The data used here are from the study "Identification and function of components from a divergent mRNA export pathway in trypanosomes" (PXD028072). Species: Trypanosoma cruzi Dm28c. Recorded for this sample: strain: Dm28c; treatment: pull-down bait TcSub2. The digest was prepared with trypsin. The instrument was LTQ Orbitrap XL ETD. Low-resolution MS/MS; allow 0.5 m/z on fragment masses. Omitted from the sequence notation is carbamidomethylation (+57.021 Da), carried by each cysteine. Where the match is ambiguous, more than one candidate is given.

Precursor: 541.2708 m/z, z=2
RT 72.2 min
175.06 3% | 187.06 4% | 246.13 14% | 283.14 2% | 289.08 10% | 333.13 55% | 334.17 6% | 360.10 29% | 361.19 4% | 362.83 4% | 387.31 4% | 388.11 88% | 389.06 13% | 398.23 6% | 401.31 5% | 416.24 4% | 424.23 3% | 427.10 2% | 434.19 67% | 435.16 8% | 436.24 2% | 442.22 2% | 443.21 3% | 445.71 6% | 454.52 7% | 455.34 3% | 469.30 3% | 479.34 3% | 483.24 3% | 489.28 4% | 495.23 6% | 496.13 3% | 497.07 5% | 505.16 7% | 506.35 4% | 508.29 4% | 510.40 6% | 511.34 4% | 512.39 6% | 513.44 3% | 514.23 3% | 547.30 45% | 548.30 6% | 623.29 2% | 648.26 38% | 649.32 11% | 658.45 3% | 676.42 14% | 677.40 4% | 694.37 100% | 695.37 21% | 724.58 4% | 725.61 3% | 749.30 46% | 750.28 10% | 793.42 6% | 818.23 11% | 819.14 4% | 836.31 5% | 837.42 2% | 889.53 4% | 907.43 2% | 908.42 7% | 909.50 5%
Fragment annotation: 175.06 y1 | 246.13 y2 | 289.08 b2 | 333.13 y3 | 360.10 a3 | 388.11 b3 | 389.06 b3+i | 416.24 y4-H2O | 434.19 y4 | 435.16 y4+i | 547.30 y5 | 548.30 y5+i | 648.26 b5 | 649.32 b5+i | 676.42 y6-H2O | 694.37 y6 | 695.37 y6+i | 749.30 b6 | 750.28 b6+i | 793.42 y7 | 818.23 b7-H2O | 819.14 b7-H2O+i | 836.31 b7 | 837.42 b7+i | 907.43 b8 | 908.42 y8
Candidates, best first: {"[+42.0106]-MDVFLTSAR": 0.99}
Mods: acetylation on the N-terminus
Elemental formula: C47H76N12O15S
Share of listed intensity explained: 80%
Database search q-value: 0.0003
Protein's organism: Trypanosoma cruzi
Precursor neutral mass: 1080.527 Da